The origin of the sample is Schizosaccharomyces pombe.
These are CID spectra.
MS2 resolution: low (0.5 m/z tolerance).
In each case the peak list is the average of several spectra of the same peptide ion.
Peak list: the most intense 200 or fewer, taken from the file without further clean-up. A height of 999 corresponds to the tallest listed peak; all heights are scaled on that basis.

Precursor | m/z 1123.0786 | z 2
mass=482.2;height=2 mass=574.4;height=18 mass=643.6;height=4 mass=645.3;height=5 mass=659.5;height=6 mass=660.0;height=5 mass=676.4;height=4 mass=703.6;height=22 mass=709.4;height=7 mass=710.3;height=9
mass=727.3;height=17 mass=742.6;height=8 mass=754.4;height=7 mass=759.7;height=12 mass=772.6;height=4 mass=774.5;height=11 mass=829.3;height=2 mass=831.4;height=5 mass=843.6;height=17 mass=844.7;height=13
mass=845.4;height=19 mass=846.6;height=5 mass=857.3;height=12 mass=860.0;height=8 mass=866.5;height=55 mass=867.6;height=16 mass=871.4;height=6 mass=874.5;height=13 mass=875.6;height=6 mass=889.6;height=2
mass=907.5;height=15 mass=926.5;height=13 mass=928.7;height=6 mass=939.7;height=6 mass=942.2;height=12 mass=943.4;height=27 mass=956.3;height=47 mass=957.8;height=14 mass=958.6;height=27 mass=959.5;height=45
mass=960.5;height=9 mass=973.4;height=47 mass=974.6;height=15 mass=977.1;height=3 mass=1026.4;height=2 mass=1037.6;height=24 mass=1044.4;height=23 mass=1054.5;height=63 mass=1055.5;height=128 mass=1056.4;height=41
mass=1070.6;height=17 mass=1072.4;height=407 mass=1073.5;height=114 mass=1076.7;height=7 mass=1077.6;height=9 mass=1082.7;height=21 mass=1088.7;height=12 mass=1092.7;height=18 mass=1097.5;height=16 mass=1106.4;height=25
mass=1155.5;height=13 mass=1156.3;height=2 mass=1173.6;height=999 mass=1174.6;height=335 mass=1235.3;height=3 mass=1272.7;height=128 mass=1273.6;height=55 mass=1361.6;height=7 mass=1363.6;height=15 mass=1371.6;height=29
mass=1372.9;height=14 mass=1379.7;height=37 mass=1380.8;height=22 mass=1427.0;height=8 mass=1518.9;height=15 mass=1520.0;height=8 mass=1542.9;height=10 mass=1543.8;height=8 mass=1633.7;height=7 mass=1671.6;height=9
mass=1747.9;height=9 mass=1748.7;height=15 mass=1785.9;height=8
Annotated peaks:
866.5  y8
867.6  y8 isotope
956.3  b9-NH3
973.4  b9
974.6  b9 isotope
1054.5  b10-H2O
1055.5  b10-NH3
1056.4  b10-NH3 isotope
1072.4  b10
1073.5  b10 isotope
1173.6  y11
1174.6  y11 isotope
1272.7  y12
1273.6  y12 isotope
1371.6  y13
1379.7  b13
1380.8  b13 isotope
Plausible peptides:
* ALEALNDFVVPPLYEGGPSTR (90%)
Intensity explained: 77% | Cleavages seen: 4 of 20 | From protein: U1 snRNP-associated protein usp107 (usp107, Q8WZK0) | Protein positions: 195-215 | Residues whose order the peaks leave open: A1-F8, P11-L13, Y14-R21